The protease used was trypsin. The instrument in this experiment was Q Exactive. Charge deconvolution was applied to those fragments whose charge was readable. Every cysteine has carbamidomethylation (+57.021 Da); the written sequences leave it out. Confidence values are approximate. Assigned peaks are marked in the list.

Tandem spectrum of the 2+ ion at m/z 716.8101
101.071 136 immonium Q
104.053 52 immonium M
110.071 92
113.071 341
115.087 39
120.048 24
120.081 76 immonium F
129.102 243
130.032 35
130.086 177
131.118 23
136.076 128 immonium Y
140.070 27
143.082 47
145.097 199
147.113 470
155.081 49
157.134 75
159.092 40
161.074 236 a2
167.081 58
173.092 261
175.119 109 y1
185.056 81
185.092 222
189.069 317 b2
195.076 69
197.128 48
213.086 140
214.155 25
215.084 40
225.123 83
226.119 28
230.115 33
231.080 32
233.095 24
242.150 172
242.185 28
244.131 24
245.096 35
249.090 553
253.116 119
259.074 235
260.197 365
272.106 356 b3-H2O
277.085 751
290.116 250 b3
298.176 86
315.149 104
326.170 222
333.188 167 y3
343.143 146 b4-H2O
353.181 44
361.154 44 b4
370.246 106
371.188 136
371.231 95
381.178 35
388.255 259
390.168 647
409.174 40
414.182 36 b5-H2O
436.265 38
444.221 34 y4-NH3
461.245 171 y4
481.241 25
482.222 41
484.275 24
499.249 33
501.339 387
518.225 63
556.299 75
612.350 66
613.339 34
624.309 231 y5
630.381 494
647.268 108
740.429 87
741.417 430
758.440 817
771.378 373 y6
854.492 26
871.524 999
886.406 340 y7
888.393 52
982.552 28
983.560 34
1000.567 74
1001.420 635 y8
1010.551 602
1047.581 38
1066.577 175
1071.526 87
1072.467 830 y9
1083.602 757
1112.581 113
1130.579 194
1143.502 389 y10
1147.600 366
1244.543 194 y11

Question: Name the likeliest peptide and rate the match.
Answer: {"GMTAADDFYQGTR": "very strong, 99%"}

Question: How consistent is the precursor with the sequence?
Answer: The m/z should be 716.8117 in theory, so the error is -2.3 ppm.

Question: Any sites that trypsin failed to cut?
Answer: No missed cleavages.